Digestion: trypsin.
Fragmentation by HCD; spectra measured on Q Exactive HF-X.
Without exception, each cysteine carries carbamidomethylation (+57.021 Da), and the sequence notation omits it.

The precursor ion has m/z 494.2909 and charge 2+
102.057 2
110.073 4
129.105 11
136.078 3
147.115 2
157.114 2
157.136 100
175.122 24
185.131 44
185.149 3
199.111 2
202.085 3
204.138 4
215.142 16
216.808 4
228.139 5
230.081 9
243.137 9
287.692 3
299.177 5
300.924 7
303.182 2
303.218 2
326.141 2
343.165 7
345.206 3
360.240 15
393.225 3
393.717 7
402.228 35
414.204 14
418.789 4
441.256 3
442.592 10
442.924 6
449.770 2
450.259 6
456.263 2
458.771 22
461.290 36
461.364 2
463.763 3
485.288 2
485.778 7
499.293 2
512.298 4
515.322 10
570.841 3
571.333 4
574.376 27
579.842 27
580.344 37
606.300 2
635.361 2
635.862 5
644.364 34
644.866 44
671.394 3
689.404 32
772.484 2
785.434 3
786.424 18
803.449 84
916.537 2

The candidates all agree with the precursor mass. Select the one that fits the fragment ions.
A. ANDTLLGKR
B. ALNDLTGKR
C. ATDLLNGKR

B = ALNDLTGKR.

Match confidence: firm
Annotation: 157.136 = a2, 175.122 = y1, 185.131 = b2, 202.085 = internal ND-CO, 215.142 = internal LT, 228.139 = internal LN, 230.081 = internal ND, 287.692 = y5++, 299.177 = b3, 303.218 = y2, 343.165 = internal LND, 345.206 = y6++, 360.240 = y3, 393.225 = y7-H2O++, 393.717 = y7-NH3++, 402.228 = y7++, 414.204 = b4, 449.770 = y8-H2O++, 450.259 = y8-NH3++, 458.771 = y8++, 461.290 = y4, 485.288 = prec-H2O++, 485.778 = prec-NH3++, 574.376 = y5, 671.394 = y6-H2O, 689.404 = y6, 785.434 = y7-H2O, 786.424 = y7-NH3, 803.449 = y7, 916.537 = y8